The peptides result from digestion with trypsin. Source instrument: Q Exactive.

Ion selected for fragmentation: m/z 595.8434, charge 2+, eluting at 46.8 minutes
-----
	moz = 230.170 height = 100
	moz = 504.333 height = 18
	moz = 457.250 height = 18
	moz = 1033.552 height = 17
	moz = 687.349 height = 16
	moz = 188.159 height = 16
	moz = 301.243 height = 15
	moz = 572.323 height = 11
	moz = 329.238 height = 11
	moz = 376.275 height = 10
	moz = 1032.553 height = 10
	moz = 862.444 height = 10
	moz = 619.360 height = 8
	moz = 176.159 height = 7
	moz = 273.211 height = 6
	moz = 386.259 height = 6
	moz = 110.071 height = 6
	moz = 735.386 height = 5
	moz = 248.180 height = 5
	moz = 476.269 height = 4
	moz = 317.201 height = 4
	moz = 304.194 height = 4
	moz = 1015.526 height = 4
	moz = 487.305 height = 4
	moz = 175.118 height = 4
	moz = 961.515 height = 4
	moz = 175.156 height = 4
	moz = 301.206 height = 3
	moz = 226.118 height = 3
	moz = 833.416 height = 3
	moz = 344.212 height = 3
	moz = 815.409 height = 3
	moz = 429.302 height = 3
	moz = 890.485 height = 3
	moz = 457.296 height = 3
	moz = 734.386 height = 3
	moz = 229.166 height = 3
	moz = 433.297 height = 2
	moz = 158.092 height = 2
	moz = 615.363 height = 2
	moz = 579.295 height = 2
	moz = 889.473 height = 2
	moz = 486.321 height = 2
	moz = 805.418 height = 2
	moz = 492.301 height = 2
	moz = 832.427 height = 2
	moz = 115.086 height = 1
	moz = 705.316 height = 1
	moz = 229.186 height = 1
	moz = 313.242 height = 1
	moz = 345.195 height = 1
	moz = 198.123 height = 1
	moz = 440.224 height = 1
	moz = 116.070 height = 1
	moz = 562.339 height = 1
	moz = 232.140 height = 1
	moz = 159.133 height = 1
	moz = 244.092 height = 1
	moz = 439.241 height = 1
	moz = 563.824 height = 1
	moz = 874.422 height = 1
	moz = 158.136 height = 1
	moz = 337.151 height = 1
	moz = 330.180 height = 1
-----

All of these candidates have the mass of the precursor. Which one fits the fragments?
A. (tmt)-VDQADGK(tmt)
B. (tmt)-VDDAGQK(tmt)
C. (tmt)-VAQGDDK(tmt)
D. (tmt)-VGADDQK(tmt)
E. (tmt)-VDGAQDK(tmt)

Answer: D ((tmt)-VGADDQK(tmt)).

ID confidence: confident, 99%
Ion assignments:
mz,ion
230.170,cleaved tag
244.092,int(GAD)
301.243,a1
329.238,b1
376.275,y1
386.259,b2
429.302,a3
457.296,b3
486.321,y2-18
487.305,y2-17
504.333,y2
572.323,b4
619.360,y3
687.349,b5
734.386,y4
805.418,y5
815.409,b6
862.444,y6